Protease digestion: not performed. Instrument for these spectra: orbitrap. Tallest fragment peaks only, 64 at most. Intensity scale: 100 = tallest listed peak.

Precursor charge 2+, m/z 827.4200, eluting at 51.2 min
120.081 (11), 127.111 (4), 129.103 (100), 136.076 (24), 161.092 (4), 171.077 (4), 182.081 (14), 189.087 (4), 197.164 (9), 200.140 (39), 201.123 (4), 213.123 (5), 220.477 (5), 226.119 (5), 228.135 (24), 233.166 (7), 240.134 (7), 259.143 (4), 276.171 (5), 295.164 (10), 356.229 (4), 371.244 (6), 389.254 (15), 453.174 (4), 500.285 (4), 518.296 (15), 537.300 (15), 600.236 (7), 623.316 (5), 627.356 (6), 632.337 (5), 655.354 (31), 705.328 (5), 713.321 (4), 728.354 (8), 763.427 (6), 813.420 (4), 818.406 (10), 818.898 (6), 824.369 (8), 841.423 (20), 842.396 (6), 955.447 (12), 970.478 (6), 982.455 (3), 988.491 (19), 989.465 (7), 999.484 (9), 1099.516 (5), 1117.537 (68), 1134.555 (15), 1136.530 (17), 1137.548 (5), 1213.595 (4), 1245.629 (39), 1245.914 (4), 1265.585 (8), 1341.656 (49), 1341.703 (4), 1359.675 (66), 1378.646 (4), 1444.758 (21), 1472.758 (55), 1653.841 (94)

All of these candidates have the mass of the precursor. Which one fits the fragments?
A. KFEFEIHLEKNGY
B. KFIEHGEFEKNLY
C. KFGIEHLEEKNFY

KFIEHGEFEKNLY (B). Looking at matched b and y ions, we get 4 for A, 19 for B and 4 for C.

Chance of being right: 99%
Identified fragments:
immonium F: 120.081
immonium Y: 136.076
y1: 182.081
internal NL-CO: 200.140
internal NL: 228.135
b2-NH3: 259.143
b2: 276.171
y2: 295.164
internal KNL: 356.229
b3-H2O: 371.244
b3: 389.254
internal EHGE: 453.174
b4-H2O: 500.285
b4: 518.296
y4: 537.300
b10++: 623.316
b5: 655.354
b12-NH3++: 728.354
y6: 813.420
parent-H2O++: 818.406
parent-NH3++: 818.898
b7: 841.423
b8-H2O: 970.478
y8-NH3: 982.455
b8: 988.491
y8: 999.484
b9-H2O: 1099.516
b9: 1117.537
y9: 1136.530
b10: 1245.629
y10: 1265.585
b11-H2O: 1341.656
b11: 1359.675
y11: 1378.646
a12: 1444.758
b12: 1472.758